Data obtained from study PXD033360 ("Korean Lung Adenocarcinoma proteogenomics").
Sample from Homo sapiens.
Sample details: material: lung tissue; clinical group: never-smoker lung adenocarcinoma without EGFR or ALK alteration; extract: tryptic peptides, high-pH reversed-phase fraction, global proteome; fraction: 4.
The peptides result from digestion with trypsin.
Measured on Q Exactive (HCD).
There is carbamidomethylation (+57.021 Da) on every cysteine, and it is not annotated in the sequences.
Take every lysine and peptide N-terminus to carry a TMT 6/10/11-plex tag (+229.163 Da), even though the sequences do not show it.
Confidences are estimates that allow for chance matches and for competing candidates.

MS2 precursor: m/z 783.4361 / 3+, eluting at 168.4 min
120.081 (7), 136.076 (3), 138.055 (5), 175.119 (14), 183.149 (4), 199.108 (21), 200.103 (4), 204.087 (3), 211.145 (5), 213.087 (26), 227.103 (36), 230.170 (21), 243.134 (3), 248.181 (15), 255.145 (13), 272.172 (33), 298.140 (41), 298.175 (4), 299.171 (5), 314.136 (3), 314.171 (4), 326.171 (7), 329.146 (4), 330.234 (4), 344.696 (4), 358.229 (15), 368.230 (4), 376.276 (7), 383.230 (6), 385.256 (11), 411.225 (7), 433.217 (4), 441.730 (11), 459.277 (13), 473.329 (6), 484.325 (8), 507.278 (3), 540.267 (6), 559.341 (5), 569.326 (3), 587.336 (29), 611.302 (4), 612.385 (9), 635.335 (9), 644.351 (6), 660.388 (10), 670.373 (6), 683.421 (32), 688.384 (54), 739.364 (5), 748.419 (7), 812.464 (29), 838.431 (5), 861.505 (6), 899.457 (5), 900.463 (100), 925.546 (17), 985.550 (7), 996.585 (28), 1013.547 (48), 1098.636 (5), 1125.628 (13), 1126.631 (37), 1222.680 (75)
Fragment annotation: y1 +R 175.119, y2 +P 272.172, y3 +L 385.256, y4 +V 484.325, y5 +Q 612.385, y6 +A 683.421, y7 +E 812.464, y8 +L 925.546, y9 +A 996.585, y10 +E 1125.628, y11 +P 1222.680, b1 +Q 358.229, b2 +T 459.277, b3 +Q 587.336, b4 +T 688.384, b6 +PD 900.463, b7 +L 1013.547, b8 +L 1126.631, y2-NH3 255.145, y3-NH3 368.230, b3-H2O 569.326, b4-H2O 670.373, a1 330.234, a3 559.341, a4 660.388, a7 985.550, a8 1098.636, LP-CO internal 183.149, TP internal 199.108, AQ internal 200.103, LP internal 211.145, PD internal 213.087, PE internal 227.103, LE internal 243.134, PEA internal 298.140, AQV internal 299.171, TPD internal 314.136, EAL internal 314.171, PDL internal 326.171, EAQ internal 329.146, LPEA internal 411.225, PEALE internal 540.267, PEALEA internal 611.302, cleaved tag 230.170
Assignment: QTQTPDLLPEALEAQVLPR 99%
Modified residues: only the fixed ones | Intensity explained: 87% | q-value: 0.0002 | Protein match: Cip1-interacting zinc finger protein (CIZ1, Q9ULV3) | Protein positions: 292-310 | Protein's organism: Homo sapiens